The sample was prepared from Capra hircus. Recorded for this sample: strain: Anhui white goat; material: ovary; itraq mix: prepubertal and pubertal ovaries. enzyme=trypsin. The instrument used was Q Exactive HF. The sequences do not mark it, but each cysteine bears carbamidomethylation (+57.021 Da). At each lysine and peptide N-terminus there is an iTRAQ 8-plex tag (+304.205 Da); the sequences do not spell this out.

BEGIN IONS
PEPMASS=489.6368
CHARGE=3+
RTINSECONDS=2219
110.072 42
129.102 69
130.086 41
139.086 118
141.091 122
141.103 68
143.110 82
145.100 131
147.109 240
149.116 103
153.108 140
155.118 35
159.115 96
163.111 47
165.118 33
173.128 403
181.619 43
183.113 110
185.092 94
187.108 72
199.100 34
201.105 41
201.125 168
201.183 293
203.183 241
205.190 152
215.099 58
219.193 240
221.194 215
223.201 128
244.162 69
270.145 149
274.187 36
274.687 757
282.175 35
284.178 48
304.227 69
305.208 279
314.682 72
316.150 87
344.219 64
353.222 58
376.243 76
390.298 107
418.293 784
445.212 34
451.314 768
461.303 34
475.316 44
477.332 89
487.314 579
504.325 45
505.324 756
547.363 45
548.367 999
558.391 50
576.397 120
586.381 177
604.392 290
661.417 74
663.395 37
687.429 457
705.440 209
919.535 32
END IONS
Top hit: LSVTVDPK
Confidence: 0.99
Modified residues: only the fixed ones | Precursor mass error: -5.4 ppm | Matched intensity: 60% | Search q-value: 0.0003 | Measured neutral mass: 1465.889 Da
Annotation: 451.314 is y1, 548.367 is y2, 274.687 is y2++, 663.395 is y3, 418.293 is b1, 505.324 is b2, 604.392 is b3, 705.440 is b4, 919.535 is b6, 487.314 is b2-H2O, 586.381 is b3-H2O, 687.429 is b4-H2O, 390.298 is a1, 477.332 is a2, 576.397 is a3, 187.108 is int SV, 215.099 is int VD, 316.150 is int TVD, 305.208 is cleaved tag